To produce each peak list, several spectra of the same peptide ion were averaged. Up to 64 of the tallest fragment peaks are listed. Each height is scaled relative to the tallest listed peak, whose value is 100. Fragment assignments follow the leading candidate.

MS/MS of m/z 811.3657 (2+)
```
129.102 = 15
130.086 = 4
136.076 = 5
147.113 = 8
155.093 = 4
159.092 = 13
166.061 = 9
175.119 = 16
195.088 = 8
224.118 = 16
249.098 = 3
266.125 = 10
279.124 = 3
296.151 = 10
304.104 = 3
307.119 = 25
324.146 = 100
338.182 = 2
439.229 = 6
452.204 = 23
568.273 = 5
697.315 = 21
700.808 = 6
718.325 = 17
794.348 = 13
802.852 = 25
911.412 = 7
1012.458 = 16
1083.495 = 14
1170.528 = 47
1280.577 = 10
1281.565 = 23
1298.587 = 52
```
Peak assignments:
y1 +R: 175.119
y2 +Y: 338.182
y3 +T: 439.229
y4 +E: 568.273
y5 +E: 697.315
y7 +VD: 911.412
y8 +T: 1012.458
y9 +A: 1083.495
y10 +S: 1170.528
y11 +Q: 1298.587
y12++ +H: 718.325
b2 +WH: 324.146
b3 +Q: 452.204
y11-H2O: 1280.577
y11-NH3: 1281.565
a2: 296.151
parent-NH3++: 802.852
int HQ: 266.125
Imm-Y: 136.076
Imm-W: 159.092
Leading candidate: WHQSATVDEETYR
Probability: 0.99
PTMs: none | Molecular formula: C70H100N20O25 | Intensity explained: 78% | Backbone bonds with an ion: 11 of 12 | Protein match: 2-oxoadipate dioxygenase/decarboxylase (ydcJ, P76097) | Species: Escherichia coli

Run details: The sample was prepared from Escherichia coli. Peptides were fragmented with HCD.